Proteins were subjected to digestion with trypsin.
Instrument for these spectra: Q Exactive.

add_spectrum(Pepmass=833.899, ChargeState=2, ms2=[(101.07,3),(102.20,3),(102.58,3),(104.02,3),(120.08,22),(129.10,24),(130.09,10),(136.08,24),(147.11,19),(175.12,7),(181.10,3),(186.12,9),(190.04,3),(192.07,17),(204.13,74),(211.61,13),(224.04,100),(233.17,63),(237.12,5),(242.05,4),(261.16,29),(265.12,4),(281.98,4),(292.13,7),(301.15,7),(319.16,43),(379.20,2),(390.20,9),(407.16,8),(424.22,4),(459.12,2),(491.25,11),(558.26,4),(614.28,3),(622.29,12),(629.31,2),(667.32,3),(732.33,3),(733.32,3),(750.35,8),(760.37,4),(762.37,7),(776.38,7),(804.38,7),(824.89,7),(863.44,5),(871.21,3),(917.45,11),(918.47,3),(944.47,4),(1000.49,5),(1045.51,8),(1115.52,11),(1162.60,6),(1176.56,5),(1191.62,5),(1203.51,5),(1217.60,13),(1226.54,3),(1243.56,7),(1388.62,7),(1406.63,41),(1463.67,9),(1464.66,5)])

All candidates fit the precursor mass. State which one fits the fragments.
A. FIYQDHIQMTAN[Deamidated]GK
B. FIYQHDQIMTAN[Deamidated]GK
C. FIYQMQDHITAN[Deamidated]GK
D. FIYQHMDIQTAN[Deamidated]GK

A; FIYQDHIQMTAN[Deamidated]GK. The number of matched b and y ions is 23 for A, 19 for B, 16 for C and 16 for D.

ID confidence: secure
What each peak is:
immonium Q	101.07
immonium F	120.08
y1-H2O+	129.10
y1-NH3+	130.09
immonium Y	136.08
y1+	147.11
y2-H2O+	186.12
y2+	204.13
a2+	233.17
b2+	261.16
internal-YQ	292.13
y3-H2O+	301.15
y3+	319.16
y4+	390.20
internal-YQD	407.16
b3+	424.22
y5+	491.25
y10++	558.26
y6+	622.29
b5+	667.32
b12++	732.33
y7-NH3+	733.32
y7+	750.35
y13++	760.37
a6+	776.38
b6+	804.38
prec-H2O++	824.89
y8+	863.44
b7+	917.45
y9+	1000.49
b8+	1045.51
y10+	1115.52
b9+	1176.56
y11-NH3+	1226.54
y11+	1243.56
y12-H2O+	1388.62
y12+	1406.63
b12+	1463.67